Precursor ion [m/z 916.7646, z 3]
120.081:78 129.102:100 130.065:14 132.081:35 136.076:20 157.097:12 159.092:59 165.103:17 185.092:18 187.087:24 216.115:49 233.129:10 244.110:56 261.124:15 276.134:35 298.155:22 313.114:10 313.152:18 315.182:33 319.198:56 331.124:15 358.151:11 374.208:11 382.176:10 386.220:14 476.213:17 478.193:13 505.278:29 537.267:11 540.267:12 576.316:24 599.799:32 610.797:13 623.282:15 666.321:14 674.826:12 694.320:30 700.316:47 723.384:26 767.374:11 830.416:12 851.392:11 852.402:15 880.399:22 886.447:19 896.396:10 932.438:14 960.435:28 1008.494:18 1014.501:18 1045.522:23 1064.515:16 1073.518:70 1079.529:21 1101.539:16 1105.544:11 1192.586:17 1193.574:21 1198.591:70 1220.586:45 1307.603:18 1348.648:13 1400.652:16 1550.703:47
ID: GWNEGRPYLFQSDPSGAYFAWKAT (confidence 99%)
Molecular formula: C129H174N32O36
Calculated monoisotopic mass: 2747.2769 Da
Error: -1.8 ppm
Backbone bonds with an ion: 15 of 23
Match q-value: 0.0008
Protein match: Proteasome subunit alpha type-2 (PSMA2, P25787)
Species: Homo sapiens
Peak assignments:
mz,ion
120.081,imm. F
136.076,imm. Y
157.097,internal PS-CO
159.092,imm. W
185.092,internal PS
216.115,a2+
233.129,internal PY-CO
244.110,b2+
261.124,internal PY
276.134,internal FQ
313.114,internal QSD-H2O
313.152,internal PSGA
315.182,internal WK
319.198,y3+
331.124,internal QSD
358.151,b3+
374.208,internal PYL
382.176,internal AYF
386.220,internal AWK
476.213,internal PSGAY
478.193,internal FQSD
505.278,y4+
537.267,b9++
576.316,y5+
599.799,y11++
610.797,b10++
623.282,internal PSGAYF
674.826,b11++
700.316,b6+
723.384,y6+
886.447,y7+
932.438,a8+
960.435,b8+
1014.501,y9+
1045.522,a9+
1073.518,b9+
1101.539,y10+
1192.586,a10+
1198.591,y11+
1220.586,b10+
1348.648,b11+
1400.652,y13+
1550.703,b13+

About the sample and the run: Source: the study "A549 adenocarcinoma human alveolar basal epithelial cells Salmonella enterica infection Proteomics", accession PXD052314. Organisms in this study: Escherichia coli and Homo sapiens. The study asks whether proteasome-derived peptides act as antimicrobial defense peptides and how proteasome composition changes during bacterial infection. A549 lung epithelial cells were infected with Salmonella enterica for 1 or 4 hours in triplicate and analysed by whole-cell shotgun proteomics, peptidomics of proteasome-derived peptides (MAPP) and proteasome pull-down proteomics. Recorded for this sample: strain: A549; material: cells. The analysis was done without digesting the sample with a protease. Fragmentation by HCD; spectra measured on Orbitrap Exploris 480.